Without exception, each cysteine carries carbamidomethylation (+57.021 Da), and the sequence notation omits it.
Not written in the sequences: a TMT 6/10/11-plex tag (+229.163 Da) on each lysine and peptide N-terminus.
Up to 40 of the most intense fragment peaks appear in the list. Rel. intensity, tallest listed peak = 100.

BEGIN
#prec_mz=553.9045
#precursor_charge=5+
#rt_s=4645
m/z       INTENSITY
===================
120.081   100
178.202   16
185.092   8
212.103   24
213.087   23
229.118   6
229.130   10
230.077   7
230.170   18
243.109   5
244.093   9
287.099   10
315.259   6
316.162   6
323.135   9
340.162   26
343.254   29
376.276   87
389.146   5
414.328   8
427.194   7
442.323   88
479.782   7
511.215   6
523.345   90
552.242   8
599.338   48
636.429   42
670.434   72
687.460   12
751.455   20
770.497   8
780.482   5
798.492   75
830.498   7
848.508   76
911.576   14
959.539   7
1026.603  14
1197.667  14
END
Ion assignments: y1 +K 376.276, y2 +F 523.345, y3 +L 636.429, y4 +D 751.455, y5 +P 848.508, b1 +L 343.254, b2 +V 442.323, b4 +ID 670.434, b5 +Q 798.492, b6 +I 911.576, b7 +D 1026.603, b9 +NG 1197.667, y5-H2O 830.498, y6-NH3 959.539, y6-H2O(2+) 479.782, b5-H2O 780.482, a1 315.259, a2 414.328, a5 770.497, int SP 185.092, int PN 212.103, int PD 213.087, int ID 229.118, int DN 230.077, int NQ 243.109, int DQ 244.093, int DNG 287.099, int PNQ 340.162, int SPNQ 427.194, int PNQPD 552.242, imm(F) 120.081, tag ion 230.170
Matches:
#1 LVIDQIDNGFFSPNQPDLFK 0.99
Mods: only the fixed ones; Calculated monoisotopic mass: 2764.4842 Da; Error: +0.7 ppm; Share of listed intensity explained: 89%; Backbone bonds with an ion: 12 of 19; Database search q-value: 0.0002; Organism: Mus musculus; Measured neutral mass: 2764.486 Da

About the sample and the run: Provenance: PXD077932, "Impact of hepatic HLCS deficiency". Taxon: Mus musculus. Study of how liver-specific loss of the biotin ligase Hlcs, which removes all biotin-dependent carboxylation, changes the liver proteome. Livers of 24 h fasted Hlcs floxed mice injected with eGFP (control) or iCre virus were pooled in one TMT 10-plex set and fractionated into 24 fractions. Recorded for this sample: run type: fraction series; material: liver; genotype: Hlcs floxed; time: 24 h fasted; tmt mix: eGFP-injected control and iCre-injected Hlcs liver knockout; fraction: 10. The sample was digested using trypsin. How were the spectra acquired? On Orbitrap Fusion Lumos, using HCD.